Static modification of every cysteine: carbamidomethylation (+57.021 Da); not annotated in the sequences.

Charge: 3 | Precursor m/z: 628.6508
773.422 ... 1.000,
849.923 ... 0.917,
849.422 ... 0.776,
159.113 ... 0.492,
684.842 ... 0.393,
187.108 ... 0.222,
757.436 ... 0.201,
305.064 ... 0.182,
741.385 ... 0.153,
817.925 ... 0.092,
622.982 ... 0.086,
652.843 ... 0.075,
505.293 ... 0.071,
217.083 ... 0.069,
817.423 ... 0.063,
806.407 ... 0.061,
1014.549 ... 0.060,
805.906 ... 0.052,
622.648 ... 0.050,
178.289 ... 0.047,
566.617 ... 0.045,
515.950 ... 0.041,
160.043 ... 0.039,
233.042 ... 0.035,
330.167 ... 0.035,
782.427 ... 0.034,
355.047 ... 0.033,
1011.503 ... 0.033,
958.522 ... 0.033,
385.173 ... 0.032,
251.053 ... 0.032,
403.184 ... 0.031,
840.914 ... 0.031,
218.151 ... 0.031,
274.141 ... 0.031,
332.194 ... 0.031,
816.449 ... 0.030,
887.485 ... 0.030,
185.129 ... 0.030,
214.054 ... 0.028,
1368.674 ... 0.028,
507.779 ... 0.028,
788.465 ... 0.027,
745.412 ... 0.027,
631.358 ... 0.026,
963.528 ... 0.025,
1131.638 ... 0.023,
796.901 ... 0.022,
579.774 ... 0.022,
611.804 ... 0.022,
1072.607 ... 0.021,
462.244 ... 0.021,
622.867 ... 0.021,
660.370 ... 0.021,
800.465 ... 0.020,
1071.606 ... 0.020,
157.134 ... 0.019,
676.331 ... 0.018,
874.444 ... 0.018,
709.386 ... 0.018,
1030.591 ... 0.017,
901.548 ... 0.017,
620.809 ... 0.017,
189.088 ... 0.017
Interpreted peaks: no ion series assigned
Peptide call: not identified

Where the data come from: The sample was taken from Escherichia coli. Experimental condition: fraction: peptide SEC fraction 10. Digest: trypsin. Fragmentation: HCD; instrument: Orbitrap Fusion Lumos.